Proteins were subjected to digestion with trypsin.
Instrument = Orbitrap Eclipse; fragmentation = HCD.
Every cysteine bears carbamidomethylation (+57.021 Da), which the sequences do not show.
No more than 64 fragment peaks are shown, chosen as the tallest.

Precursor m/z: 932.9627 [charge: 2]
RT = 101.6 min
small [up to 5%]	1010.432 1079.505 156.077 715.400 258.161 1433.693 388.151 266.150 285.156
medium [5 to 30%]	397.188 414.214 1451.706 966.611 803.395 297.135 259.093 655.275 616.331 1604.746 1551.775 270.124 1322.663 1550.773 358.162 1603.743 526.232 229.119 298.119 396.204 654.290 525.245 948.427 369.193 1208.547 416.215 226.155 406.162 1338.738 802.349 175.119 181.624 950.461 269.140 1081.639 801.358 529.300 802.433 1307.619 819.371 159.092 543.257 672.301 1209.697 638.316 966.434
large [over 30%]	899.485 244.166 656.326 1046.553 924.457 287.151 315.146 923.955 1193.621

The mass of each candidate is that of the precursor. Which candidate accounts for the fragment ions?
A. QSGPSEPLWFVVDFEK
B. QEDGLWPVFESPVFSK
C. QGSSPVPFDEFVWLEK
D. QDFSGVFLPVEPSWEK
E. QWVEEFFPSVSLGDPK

E.

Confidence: confident
Labelled peaks:
m/z 159.092: W immonium
m/z 226.155: y2-H2O
m/z 229.119: VE internal
m/z 244.166: y2
m/z 259.093: EE internal
m/z 287.151: a2
m/z 297.135: b2-H2O
m/z 298.119: b2-NH3
m/z 315.146: b2
m/z 358.162: VEE internal
m/z 388.151: EEF-H2O internal
m/z 396.204: b3-H2O
m/z 397.188: b3-NH3
m/z 406.162: EEF internal
m/z 414.214: b3
m/z 416.215: y4
m/z 525.245: b4-H2O
m/z 526.232: b4-NH3
m/z 529.300: y5
m/z 543.257: b4
m/z 616.331: y6
m/z 654.290: b5-H2O
m/z 655.275: b5-NH3
m/z 672.301: b5
m/z 715.400: y7
m/z 801.358: b6-H2O
m/z 802.349: b6-NH3
m/z 802.433: y8
m/z 819.371: b6
m/z 899.485: y9
m/z 923.955: precursor-H2O²⁺
m/z 924.457: precursor-H2O²⁺ iso1
m/z 948.427: b7-H2O
m/z 966.434: b7
m/z 1046.553: y10
m/z 1193.621: y11
m/z 1322.663: y12
m/z 1433.693: y13-H2O
m/z 1451.706: y13
m/z 1550.773: y14
m/z 1551.775: y14 iso1
m/z 1603.743: b14-H2O
m/z 1604.746: b14-H2O iso1